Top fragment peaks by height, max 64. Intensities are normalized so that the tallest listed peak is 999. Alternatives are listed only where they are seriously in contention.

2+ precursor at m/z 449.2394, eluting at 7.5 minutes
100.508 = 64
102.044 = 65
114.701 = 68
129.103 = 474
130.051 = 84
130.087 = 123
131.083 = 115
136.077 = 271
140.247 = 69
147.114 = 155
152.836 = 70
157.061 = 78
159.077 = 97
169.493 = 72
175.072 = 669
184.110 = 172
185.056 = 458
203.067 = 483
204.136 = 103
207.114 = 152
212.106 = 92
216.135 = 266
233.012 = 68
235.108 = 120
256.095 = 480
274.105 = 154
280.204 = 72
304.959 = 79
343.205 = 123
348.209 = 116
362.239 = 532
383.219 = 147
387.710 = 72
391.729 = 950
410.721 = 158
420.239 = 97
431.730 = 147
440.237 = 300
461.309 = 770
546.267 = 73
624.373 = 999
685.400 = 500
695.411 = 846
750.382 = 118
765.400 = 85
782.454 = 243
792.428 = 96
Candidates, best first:
1. DSAYVSKK | 0.99
Modified residues: none
Formula: C39H64N10O14
Theoretical neutral mass: 896.4603 Da
Error: +4.3 ppm
Explained intensity: 76%
Bond coverage: 6 of 7
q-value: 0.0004
From protein: Putative 3-methyladenine DNA glycosylase (SAMN02745219_01379, A0A1M6F6G6)
Neutral mass: 896.464 Da
Order taken from the database: S6-K7
Fragment assignments: 624.373 is y5+, 391.729 is y7++, 695.411 is y6+, 461.309 is y4+, 175.072 is a2+, 362.239 is y3+, 203.067 is b2+, 256.095 is b3-H2O+, 129.103 is y1-H2O+, 185.056 is b2-H2O+, 440.237 is parent-H2O++, 136.077 is imm Y, 216.135 is int. SK, 782.454 is y7+, 147.114 is y1+, 274.105 is b3+, 207.114 is int. AY-CO, 130.087 is y1-NH3+, 235.108 is int. AY, 348.209 is y6++, 131.083 is int. SA-CO, 159.077 is int. SA

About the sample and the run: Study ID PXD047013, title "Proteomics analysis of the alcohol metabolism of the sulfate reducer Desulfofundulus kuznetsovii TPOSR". Sample from Desulfofundulus sp. TPOSR. Conditions of this sample: strain: TPOSR (DSM 110707); genome: GCF_011393055.1; material: cells; treatment: lactate (20 mM) as electron donor; time: mid-exponential phase. Protein digestion was performed with trypsin. The instrument in this experiment was Orbitrap Exploris 480; ions were fragmented by HCD.